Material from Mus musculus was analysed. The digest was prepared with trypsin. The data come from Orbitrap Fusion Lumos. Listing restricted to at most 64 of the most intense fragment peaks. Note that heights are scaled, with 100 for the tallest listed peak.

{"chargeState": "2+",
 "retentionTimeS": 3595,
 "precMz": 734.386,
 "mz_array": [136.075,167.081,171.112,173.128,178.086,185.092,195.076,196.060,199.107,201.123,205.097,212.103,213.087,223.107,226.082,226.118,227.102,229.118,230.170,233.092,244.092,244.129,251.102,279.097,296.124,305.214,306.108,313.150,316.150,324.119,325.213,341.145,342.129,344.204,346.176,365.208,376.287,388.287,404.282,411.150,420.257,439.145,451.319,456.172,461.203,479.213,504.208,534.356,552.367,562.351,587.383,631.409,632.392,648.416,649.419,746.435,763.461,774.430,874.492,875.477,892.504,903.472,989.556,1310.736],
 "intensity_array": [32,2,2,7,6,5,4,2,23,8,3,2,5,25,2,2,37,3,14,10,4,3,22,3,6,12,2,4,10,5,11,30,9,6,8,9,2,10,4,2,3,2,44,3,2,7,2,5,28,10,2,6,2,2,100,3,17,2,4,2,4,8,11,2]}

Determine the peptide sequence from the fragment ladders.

Converting the precursor at m/z 734.386 (2+) to neutral mass gives 1466.757 Da.

Stepping through the y ions from the C-terminus, beginning from water plus a proton (19.018):
y1 451.319: +432.301 = K(+304.21)
y2 552.367: +101.048 = T
y3 649.419: +97.052 = P
y4 763.461: +114.042 = N
y5 892.504: +129.043 = E
y6 989.556: +97.052 = P
What is left from the last y ion to MH+: 478.21 = an unresolved gap

In the b series, reading runs from the N-terminus and begins at a proton (1.007):
b2 251.102: +250.095 = tentatively S + Y, order unknown
b4 479.213: +228.111 = tentatively D + L/I, or E + V, or M + P, order unknown

Sequence with mass gaps: [250.095 Da][228.111 Da]PENPTK[+304.2071].

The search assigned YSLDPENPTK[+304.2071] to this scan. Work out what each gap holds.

250.095 Da is YS, whose residues add up to 250.095.
228.111 Da is LD, whose residues add up to 228.111.
Whole peptide: calculated 1466.758 Da, measured 1466.757.

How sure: almost certain, 99%
Identified fragments:
451.319,y1 +K[+304.2071]
552.367,y2 +T
649.419,y3 +P
763.461,y4 +N
892.504,y5 +E
989.556,y6 +P
251.102,b2 +YS
479.213,b4 +LD
534.356,y2-H2O
631.409,y3-H2O
632.392,y3-NH3
746.435,y4-NH3
874.492,y5-H2O
875.477,y5-NH3
233.092,b2-H2O
346.176,b3-H2O
461.203,b4-H2O
223.107,a2
171.112,PT-CO internal
173.128,SL-CO internal
185.092,DP-CO internal
199.107,PT internal
201.123,SL internal
212.103,NP internal
213.087,DP internal
226.082,EN-H2O internal
227.102,PE internal
229.118,LD internal
244.092,EN internal
313.150,NPT internal
316.150,SLD internal
324.119,DPE-H2O internal
341.145,PEN internal
342.129,DPE internal
456.172,DPEN internal
136.075,Y immonium
305.214,cleaved tag